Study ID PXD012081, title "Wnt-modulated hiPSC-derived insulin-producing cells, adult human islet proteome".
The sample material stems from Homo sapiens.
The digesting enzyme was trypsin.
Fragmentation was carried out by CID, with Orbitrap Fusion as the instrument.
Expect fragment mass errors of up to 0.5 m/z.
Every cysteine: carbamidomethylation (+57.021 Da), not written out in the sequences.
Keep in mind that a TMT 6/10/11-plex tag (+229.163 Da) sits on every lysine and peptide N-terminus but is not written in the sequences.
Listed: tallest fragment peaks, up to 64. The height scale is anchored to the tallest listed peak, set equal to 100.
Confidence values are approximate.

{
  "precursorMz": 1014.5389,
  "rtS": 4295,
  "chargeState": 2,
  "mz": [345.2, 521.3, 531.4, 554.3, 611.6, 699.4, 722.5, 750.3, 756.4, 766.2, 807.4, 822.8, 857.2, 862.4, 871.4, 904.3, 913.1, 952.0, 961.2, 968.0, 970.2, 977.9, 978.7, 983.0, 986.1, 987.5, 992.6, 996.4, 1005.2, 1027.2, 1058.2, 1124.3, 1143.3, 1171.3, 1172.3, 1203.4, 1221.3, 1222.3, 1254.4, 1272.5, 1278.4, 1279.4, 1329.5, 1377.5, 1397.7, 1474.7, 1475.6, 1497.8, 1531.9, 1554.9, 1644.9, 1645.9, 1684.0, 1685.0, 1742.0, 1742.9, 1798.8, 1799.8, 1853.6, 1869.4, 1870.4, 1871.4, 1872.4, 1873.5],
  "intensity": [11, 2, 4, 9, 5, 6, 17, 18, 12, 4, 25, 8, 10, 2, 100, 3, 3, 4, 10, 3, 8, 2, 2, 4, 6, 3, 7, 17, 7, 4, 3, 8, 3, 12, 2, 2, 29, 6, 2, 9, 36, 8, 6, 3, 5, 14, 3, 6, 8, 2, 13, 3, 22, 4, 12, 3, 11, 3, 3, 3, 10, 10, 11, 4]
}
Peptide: GPP[+15.9949]GPVGPPGLTGPAGEP[+15.9949]GR (prob. 0.75)
Neutral mass: 2027.063 Da
Fragment assignments:
345.2 y3
531.4 y5
554.3 b4
699.4 y7
722.5 a6
750.3 b6
756.4 y8
807.4 b7
822.8 y18^2+
857.2 y9
871.4 y19^2+
904.3 b8
1171.3 b11
1172.3 b11 isotope
1221.3 y13
1222.3 y13 isotope
1272.5 b12
1278.4 y14
1279.4 y14 isotope
1329.5 b13
1377.5 y15
1474.7 y16
1475.6 y16 isotope
1497.8 b15
1531.9 y17
1554.9 b16
1644.9 y18
1645.9 y18 isotope
1684.0 b17
1685.0 b17 isotope
1742.0 y19
1742.9 y19 isotope